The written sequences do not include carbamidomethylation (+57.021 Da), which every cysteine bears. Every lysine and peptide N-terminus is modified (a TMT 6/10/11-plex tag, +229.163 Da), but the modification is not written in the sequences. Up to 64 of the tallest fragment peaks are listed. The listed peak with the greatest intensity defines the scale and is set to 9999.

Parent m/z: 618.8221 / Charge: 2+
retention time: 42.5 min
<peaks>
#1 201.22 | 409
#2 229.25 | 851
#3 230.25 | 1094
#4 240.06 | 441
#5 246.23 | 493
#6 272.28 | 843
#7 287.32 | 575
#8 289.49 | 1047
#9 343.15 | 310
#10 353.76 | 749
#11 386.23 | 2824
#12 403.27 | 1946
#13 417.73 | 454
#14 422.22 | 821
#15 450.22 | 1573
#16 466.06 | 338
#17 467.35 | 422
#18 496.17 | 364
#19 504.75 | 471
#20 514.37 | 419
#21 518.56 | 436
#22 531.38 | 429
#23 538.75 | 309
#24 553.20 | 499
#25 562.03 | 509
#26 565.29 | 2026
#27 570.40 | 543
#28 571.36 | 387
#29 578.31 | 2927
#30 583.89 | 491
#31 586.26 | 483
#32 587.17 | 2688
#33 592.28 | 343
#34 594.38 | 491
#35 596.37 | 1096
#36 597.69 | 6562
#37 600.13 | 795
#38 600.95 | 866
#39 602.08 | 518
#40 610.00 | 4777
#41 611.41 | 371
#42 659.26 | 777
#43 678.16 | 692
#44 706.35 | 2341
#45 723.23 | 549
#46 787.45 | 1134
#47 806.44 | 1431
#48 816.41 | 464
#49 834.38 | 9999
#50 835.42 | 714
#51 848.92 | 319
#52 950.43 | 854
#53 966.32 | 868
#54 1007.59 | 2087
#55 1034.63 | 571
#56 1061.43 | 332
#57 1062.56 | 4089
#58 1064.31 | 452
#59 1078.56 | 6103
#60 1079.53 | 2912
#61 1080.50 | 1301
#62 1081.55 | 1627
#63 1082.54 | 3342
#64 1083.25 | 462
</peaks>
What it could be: {"GYQQQPMR": 0.99}
Mods: only the fixed ones | Molecular formula: C50[13C]4H86N15[15N]O15S | Error: +1.0 ppm | Intensity explained: 43% | Bond coverage: 6 of 7 | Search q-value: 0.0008 | Taxon: Paratrimastix pyriformis | Measured neutral mass: 1235.630 Da
What each peak is:
  287.32 b1
  386.23 y3-NH3
  403.27 y3
  422.22 a2
  450.22 b2
  531.38 y4
  578.31 b3
  610.00 precursor-H2O++
  659.26 y5
  706.35 b4
  787.45 y6
  806.44 a5
  816.41 b5-H2O
  834.38 b5
  835.42 b5 iso1
  950.43 y7
  1062.56 b7

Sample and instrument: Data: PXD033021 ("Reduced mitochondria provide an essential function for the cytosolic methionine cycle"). The specimen is from Paratrimastix pyriformis. The sample: material: cells; tmt channels: differential centrifugation subcellular fractions (LOPIT). The proteins were cleaved with trypsin. These are CID spectra acquired on Orbitrap Fusion. Fragments were measured at unit resolution, so match them within 0.5 m/z.